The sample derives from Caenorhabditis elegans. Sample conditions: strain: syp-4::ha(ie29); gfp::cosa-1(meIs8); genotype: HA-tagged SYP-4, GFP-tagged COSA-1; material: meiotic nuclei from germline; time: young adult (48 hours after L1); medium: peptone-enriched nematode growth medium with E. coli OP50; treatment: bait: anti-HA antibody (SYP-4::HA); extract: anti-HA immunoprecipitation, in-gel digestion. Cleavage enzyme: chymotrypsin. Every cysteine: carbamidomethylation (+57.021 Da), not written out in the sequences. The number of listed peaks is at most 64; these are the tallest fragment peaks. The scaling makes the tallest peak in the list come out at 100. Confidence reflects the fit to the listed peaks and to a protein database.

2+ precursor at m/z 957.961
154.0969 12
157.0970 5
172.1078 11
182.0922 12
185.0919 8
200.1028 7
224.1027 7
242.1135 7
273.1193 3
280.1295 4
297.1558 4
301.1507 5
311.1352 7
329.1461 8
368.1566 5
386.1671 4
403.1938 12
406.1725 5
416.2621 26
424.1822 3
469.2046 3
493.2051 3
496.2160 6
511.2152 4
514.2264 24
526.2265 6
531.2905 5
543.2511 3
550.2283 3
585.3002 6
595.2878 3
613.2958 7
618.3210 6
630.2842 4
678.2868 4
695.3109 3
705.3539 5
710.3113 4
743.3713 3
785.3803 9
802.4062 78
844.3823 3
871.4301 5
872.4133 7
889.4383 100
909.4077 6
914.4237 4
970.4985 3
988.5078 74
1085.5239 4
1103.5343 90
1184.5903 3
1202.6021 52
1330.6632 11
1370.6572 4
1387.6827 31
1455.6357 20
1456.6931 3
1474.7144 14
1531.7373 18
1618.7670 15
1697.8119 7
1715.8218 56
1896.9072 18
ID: QAPSGSGQVDVSPSSDRLQ (prob. 0.99)
PTMs: none; Bonds covered: 15 of 18; Organism: Caenorhabditis elegans; Peptide ends: one end was not made by the enzyme; Residues whose order the peaks leave open: Q1-A2, R17-Q19
Identified fragments: int. PS-28 157.0970; a2 172.1078; b2-18 182.0922; int. PS 185.0919; b2 200.1028; int. PSG-18 224.1027; int. PSG 242.1135; int. SGQ 273.1193; b3-17 280.1295; b3 297.1558; int. PSGS 329.1461; int. PSGSG 386.1671; y3 416.2621; b5-17 424.1822; b6-17 511.2152; int. PSGSGQ 514.2264; y4 531.2905; int. PSSDR 543.2511; y5 618.3210; b8-18 695.3109; y6 705.3539; y7-17 785.3803; y7 802.4062; y8-18 871.4301; y8-17 872.4133; y8 889.4383; b10-18 909.4077; y9-18 970.4985; y9 988.5078; y10-18 1085.5239; y10 1103.5343; y11-18 1184.5903; y11 1202.6021; y12 1330.6632; y13-17 1370.6572; y13 1387.6827; y14-18 1456.6931; y14 1474.7144; y15 1531.7373; y16 1618.7670; y17-18 1697.8119; y17 1715.8218